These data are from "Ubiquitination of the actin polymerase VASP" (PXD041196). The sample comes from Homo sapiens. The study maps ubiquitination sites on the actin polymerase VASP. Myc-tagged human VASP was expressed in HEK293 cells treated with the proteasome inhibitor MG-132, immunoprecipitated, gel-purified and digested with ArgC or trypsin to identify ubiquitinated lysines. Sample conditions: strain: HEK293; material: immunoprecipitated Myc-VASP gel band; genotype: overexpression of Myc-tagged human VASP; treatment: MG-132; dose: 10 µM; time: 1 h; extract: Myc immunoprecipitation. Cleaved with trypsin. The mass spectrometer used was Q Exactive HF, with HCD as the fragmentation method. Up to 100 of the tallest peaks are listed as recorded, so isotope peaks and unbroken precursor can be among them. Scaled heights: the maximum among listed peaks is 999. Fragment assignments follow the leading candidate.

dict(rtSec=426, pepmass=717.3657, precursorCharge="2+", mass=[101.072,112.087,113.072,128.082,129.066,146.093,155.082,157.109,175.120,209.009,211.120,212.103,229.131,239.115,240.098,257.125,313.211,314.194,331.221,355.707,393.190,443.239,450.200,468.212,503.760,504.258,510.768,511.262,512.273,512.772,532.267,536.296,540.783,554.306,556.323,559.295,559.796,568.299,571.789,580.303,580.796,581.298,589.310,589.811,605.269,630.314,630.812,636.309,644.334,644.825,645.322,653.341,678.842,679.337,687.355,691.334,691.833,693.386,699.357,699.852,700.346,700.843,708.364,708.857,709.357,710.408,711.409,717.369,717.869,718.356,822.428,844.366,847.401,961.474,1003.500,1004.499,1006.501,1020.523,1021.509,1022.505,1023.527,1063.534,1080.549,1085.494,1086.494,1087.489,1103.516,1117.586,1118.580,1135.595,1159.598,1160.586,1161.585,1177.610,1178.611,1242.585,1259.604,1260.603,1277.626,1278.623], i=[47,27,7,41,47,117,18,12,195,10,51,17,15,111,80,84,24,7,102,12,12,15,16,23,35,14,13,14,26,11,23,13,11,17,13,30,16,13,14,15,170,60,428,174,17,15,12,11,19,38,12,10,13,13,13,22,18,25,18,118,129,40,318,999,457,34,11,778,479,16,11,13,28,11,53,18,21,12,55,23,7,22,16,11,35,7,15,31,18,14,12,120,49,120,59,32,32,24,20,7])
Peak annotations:
y1 +R 175.120
y2 +R 331.221
y5 +HIE 710.408
y8 +PSE 1023.527
y8^2+ 512.273
y9 +G 1080.549
y9^2+ 540.783
y10 +P 1177.610
y10^2+ 589.310
y11^2+ +Q 653.341
b2 +QQ 257.125
b10 1103.516
b11^2+ +R 630.314
y1-18 157.109
y2-18 313.211
y2-17 314.194
y3-17 443.239
y4-17 556.323
y5-17 693.386
y6-17 822.428
y8-17 1006.501
y8-17^2+ 503.760
y9-17 1063.534
y9-17^2+ 532.267
y10-18 1159.598
y10-17 1160.586
y10-18^2+ 580.303
y10-17^2+ 580.796
y11-18^2+ 644.334
y11-17^2+ 644.825
b2-18 239.115
b2-17 240.098
b4-18 393.190
b8-17 844.366
b10-17 1086.494
b11-17 1242.585
a1 101.072
a2 229.131
precursor-18^2+ 708.364
precursor-17^2+ 708.857
precursor^2+ 717.369
PG internal 155.082
PGPSE internal 468.212
HIER internal 536.296
PGPSEH internal 605.269
imm R-17 112.087
y8-17^2+ isotope 504.258
y8^2+ isotope 512.772
y10-17^2+ isotope 581.298
y10^2+ isotope 589.811
b11^2+ isotope 630.812
y11-17^2+ isotope 645.322
precursor-17^2+ isotope 709.357
y5 isotope 711.409
precursor^2+ isotope 717.869
b10-17 isotope 1087.489
y10-17 isotope 1161.585
y10 isotope 1178.611
Peptide matches:
1. QQPGPSEHIERR	0.99
Mods: none | Elemental formula: C59H96N22O20 | Theoretical neutral mass: 1432.7171 Da | Precursor mass error: -0.2 ppm | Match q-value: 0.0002 | Organism: Homo sapiens